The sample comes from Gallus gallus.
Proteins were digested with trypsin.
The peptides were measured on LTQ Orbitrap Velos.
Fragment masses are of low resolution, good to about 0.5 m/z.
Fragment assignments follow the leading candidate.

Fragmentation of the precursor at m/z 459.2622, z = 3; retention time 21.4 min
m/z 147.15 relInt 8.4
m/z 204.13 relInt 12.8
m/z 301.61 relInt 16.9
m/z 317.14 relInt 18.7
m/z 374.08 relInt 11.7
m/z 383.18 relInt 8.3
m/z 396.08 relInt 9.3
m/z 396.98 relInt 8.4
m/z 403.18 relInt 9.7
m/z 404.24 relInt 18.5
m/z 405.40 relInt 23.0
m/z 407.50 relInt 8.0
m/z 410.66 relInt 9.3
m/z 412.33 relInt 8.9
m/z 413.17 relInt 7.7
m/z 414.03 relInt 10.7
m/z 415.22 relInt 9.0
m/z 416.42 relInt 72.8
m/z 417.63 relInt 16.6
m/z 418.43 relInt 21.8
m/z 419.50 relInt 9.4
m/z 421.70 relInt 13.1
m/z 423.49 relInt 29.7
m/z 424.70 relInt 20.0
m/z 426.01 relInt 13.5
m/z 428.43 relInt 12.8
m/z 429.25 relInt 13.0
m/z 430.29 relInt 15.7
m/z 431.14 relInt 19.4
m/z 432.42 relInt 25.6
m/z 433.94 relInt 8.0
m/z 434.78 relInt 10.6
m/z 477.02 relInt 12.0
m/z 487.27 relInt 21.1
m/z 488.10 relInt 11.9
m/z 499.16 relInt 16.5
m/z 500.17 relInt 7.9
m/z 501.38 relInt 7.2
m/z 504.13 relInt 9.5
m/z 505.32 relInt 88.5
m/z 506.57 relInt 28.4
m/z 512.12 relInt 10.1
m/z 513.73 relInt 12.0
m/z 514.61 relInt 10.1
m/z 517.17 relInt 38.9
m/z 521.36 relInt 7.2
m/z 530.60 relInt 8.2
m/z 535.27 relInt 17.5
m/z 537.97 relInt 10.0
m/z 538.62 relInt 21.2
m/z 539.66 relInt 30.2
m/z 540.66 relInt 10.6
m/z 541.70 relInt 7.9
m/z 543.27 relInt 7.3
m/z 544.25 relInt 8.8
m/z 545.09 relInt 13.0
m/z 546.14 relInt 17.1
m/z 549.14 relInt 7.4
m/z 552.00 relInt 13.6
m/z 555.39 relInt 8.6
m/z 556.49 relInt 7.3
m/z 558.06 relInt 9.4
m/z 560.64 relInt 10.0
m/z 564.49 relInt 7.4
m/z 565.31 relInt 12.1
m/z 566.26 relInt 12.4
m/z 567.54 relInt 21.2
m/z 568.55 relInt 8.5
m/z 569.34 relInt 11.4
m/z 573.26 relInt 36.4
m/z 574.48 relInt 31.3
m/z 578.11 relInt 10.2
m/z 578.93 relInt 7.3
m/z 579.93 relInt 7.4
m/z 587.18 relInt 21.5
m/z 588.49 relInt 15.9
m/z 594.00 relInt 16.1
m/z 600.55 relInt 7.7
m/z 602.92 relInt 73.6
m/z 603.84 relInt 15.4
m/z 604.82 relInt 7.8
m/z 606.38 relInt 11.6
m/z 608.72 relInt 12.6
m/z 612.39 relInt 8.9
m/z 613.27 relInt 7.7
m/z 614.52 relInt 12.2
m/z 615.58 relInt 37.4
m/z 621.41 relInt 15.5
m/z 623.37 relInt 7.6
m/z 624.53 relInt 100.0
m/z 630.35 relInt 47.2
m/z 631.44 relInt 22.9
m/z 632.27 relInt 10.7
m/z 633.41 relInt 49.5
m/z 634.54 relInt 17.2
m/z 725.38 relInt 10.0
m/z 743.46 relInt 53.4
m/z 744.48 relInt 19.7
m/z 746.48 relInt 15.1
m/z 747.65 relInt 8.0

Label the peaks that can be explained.
| m/z | ion |
|---|---|
| 147.15 | y1 |
| 204.13 | y2 |
| 404.24 | y4 |
| 505.32 | y5 |
| 633.41 | y6 |
| 746.48 | y7 |
| 430.29 | y8^2 |
| 416.42 | y11^3 |
| 517.17 | b4 |
| 630.35 | b5 |
| 743.46 | b6 |
| 615.58 | b11^2 |
| 521.36 | b9-18^2 |
| 317.14 | y6^2 or y3 |
| 631.44 | b5 M+1 |
| 634.54 | y6 M+1 |
| 744.48 | b6 M+1 |
| 747.65 | y7 M+1 |

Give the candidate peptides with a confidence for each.
- ERC[+57.0215]AIIKTSLGK | 99%

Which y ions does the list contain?
y1, y2, y4, y5, y6, y7, y8 and y11.

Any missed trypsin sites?
Missed cleavages: 2; C-terminal to R2 and K7.

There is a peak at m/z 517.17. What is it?
m/z 517.17: b4, the first 4 residues (ERCA), charge 1+.